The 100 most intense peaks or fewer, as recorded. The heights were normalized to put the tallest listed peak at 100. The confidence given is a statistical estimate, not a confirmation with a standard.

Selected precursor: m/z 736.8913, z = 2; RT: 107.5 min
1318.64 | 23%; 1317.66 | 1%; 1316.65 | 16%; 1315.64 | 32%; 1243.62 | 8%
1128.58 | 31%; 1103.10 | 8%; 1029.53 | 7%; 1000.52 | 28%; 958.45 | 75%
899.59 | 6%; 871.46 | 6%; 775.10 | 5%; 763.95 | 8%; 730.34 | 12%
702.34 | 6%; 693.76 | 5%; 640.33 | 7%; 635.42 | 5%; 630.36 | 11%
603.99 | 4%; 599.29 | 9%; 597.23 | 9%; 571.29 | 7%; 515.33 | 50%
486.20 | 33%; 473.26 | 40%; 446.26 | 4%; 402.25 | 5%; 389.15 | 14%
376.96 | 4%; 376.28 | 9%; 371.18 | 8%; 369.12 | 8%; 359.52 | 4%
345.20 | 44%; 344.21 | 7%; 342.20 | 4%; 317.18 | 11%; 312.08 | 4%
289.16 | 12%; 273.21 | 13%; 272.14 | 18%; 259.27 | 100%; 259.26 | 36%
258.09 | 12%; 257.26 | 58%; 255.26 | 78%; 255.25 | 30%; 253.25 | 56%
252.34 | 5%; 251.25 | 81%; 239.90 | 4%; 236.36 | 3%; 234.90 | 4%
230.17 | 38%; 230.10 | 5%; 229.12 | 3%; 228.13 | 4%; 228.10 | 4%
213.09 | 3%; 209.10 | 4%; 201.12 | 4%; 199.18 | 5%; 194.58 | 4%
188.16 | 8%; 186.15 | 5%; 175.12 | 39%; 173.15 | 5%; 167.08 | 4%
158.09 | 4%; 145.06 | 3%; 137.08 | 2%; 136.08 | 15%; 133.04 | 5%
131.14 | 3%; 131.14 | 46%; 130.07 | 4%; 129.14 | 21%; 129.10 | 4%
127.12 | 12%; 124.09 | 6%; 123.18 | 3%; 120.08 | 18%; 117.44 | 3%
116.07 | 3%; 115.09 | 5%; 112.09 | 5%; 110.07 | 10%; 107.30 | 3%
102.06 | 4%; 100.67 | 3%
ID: (+229.16)-DQPC(+57.02)LDLINR
Certainty: very strong, 99%
PTMs: a TMT 6/10/11-plex tag on the N-terminus and carbamidomethylation on C4
Elemental formula: C59[13C]4H106N17[15N]O20S
Error: +1.7 ppm
Explained intensity: 41%
Backbone bonds with an ion: 8 of 9
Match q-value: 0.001
Residues the ladder does not order: P3-C4
Identified fragments: R-17 immonium at 112.09, tag reporter at 127.12, tag reporter at 129.14, tag reporter at 131.14, tag reporter at 131.14, C(cam) immonium at 133.04, y(1)-17 at 158.09, y(1) at 175.12, intact tag at 230.17, y(2)-17 at 272.14, y(2) at 289.16, int(LDL) at 342.20, b(1) at 345.20, int(PC(+57.02)L) at 371.18, int(C(+57.02)LD) at 389.15, y(3) at 402.25, b(2) at 473.26, int(PC(+57.02)LD) at 486.20, y(4) at 515.33, int(PC(+57.02)LDL) at 599.29, y(5) at 630.36, a(4) at 702.34, b(4) at 730.34, b(6) at 958.45, y(8) at 1000.52, y(9) at 1128.58

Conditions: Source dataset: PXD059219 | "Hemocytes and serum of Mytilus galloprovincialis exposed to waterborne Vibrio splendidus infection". Sample species: Mytilus galloprovincialis. Experimental condition: run type: fraction series; material: hemocytes; tmt mix: 5 control and 5 Vibrio splendidus infected pools; fraction: high pH fraction 3. The digestion used trypsin. Note that the instrument was LTQ Orbitrap Elite.